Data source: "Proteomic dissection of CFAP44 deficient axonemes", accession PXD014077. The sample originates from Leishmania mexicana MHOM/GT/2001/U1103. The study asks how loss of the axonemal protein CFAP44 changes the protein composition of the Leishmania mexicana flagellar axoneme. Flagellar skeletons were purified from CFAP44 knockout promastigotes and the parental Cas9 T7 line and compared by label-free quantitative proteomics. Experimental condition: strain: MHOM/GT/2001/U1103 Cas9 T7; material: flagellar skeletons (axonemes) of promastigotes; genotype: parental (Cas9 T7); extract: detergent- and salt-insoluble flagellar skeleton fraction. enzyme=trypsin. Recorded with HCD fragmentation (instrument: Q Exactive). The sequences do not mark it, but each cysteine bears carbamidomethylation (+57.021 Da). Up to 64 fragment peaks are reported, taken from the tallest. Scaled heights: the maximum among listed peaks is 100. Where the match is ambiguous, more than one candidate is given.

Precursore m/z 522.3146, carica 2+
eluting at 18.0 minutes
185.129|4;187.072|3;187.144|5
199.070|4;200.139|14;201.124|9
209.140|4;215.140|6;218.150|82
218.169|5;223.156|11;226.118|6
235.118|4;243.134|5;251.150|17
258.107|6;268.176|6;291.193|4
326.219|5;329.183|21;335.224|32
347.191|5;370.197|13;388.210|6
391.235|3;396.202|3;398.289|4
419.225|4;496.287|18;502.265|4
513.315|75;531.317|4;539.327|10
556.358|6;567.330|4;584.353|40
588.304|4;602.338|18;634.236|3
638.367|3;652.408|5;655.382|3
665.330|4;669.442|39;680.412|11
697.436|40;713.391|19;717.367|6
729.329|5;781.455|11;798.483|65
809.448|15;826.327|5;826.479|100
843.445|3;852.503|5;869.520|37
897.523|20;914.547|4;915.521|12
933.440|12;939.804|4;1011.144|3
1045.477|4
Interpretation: RKLDALEAK 0.98
Mods: none
Chemical formula: C45H82N14O14
Calculated mass: 1042.6135 Da
Intensity explained: 69%
From protein: I/6 autoantigen-like protein (LMXM_22_1460, E9AVX8)
Position in protein: 153-161
Observed mass: 1042.615 Da
Residues the ladder does not order: R1-L3
Annotated peaks:
185.129|4 AL internal;187.072|3 DA internal;187.144|5 ?
199.070|4 ?;200.139|14 y2-H2O;201.124|9 y2-NH3
209.140|4 ?;215.140|6 LE-CO internal;218.150|82 y2
218.169|5 ?;223.156|11 ?;226.118|6 ?
235.118|4 ?;243.134|5 LE internal;251.150|17 ?
258.107|6 ?;268.176|6 b2-NH3;291.193|4 ?
326.219|5 ?;329.183|21 y3-H2O;335.224|32 ?
347.191|5 y3;370.197|13 ?;388.210|6 ?
391.235|3 ?;396.202|3 ?;398.289|4 b3
419.225|4 ?;496.287|18 b4-NH3;502.265|4 ?
513.315|75 b4;531.317|4 y5;539.327|10 ?
556.358|6 a5;567.330|4 b5-NH3;584.353|40 b5
588.304|4 ?;602.338|18 ?;634.236|3 ?
638.367|3 ?;652.408|5 ?;655.382|3 ?
665.330|4 ?;669.442|39 a6;680.412|11 b6-NH3
697.436|40 b6;713.391|19 ?;717.367|6 ?
729.329|5 ?;781.455|11 ?;798.483|65 a7
809.448|15 b7-NH3;826.327|5 ?;826.479|100 b7
843.445|3 ?;852.503|5 ?;869.520|37 y8-H2O
897.523|20 b8;914.547|4 ?;915.521|12 ?
933.440|12 ?;939.804|4 ?;1011.144|3 ?
1045.477|4 ?